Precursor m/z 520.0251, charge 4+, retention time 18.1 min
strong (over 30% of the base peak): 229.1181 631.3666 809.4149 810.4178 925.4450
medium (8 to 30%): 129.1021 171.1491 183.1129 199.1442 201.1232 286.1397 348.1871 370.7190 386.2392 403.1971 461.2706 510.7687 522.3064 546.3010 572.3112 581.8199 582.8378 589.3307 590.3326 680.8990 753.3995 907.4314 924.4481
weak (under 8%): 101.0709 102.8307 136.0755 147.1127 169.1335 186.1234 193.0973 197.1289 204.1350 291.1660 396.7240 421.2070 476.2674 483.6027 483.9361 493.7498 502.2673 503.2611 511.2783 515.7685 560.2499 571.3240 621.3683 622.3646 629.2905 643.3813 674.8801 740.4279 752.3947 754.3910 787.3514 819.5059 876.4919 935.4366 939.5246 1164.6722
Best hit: VRDEETGKAAVEQIGRYR
Posterior probability: 90%
Mods: none | Calculated monoisotopic mass: 2076.0712 Da | Mass error: +0.0 ppm | Explained intensity: 9% | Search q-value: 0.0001 | Protein match: Uncharacterized protein (Amuc_0793, B2UQ92) | Protein's organism: Akkermansia muciniphila | Neutral mass: 2076.071 Da | Residues the ladder does not order: V1-E5, T6-G7, A10-E12, Q13-R18
Marked peaks: 101.0709 [imm(Q)], 136.0755 [imm(Y)], 396.7240 [y6(2+)], 483.6027 [y13(3+)], 483.9361 [y13(3+) 13C], 493.7498 [b9(2+)], 502.2673 [y8-NH3(2+)], 515.7685 [parent-NH3(4+)], 546.3010 [y9(2+)], 581.8199 [y10(2+)], 629.2905 [b5], 787.3514 [b7]
Likely co-fragmented peptide: VVVPPKGAAPSAVPAAK, charge 3, m/z 520.32; its peaks: 147.1127 [y1], 199.1442 [b2], 386.2392 [y4], 643.3813 [y7], 740.4279 [y8], 819.5059 [b9], 939.5246 [y11], 1164.6722 [y13]

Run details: Sample organism: Akkermansia muciniphila ATCC BAA-835. Sample details: strain: MucT (ATCC BAA-835); material: cells; medium: basal medium; treatment: vehicle control; time: 12 h. Digest: trypsin. Data were collected with HCD fragmentation on Orbitrap Exploris 480.